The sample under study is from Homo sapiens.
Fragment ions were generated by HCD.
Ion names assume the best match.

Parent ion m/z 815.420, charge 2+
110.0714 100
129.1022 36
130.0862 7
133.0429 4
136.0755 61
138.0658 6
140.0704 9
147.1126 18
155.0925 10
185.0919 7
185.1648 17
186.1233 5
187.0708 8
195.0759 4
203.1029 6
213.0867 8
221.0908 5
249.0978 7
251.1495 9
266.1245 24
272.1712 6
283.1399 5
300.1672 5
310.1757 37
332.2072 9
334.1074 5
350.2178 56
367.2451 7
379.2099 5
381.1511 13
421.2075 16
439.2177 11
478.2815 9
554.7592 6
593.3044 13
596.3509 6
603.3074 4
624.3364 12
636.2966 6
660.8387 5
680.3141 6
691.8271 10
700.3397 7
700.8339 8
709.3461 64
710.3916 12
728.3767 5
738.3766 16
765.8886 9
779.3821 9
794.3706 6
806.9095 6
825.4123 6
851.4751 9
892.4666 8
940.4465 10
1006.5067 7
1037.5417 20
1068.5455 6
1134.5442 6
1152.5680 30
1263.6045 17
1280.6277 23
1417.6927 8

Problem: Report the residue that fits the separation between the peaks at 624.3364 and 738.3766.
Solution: They sit 114.0402 apart, and that matches asparagine (N) (residue mass 114.0429).

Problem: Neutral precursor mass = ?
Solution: Taking the proton mass 1.00728 off the m/z and then multiplying by 2 gives 1628.825 Da.

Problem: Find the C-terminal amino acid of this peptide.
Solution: The residue is lysine (K).

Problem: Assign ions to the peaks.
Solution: Imm-H at 110.0714, y1-H2O at 129.1022, y1-NH3 at 130.0862, Imm-Y at 136.0755, y1 at 147.1126, a2 at 185.1648, internal-GK at 186.1233, internal-LH at 251.1495, internal-HQ at 266.1245, internal-NGK at 300.1672, y2 at 310.1757, b3-H2O at 332.2072, b3 at 350.2178, internal-LHQ at 379.2099, internal-HQD at 381.1511, y3-H2O at 421.2075, y3 at 439.2177, b4 at 478.2815, b5 at 593.3044, y5 at 624.3364, b11++ at 660.8387, y11-H2O++ at 700.3397, y11-NH3++ at 700.8339, y11++ at 709.3461, y6 at 738.3766, y12++ at 765.8886, b6 at 779.3821, prec-NH3++ at 806.9095, b7 at 892.4666, b8 at 1006.5067, y8 at 1037.5417, y9 at 1152.5680, y10-NH3 at 1263.6045, y10 at 1280.6277, y11 at 1417.6927

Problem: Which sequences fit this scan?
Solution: VLHQDWLNGKEYK [confident]

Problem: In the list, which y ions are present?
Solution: y1, y2, y3, y5, y6, y8, y9, y10, y11 and y12.

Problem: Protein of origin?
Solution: Immunoglobulin gamma-1 heavy chain (P0DOX5), residues 310 to 322; number of other genes with the same peptide: 3.

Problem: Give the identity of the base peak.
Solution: m/z 110.0714 is Imm-H: the immonium ion of histidine.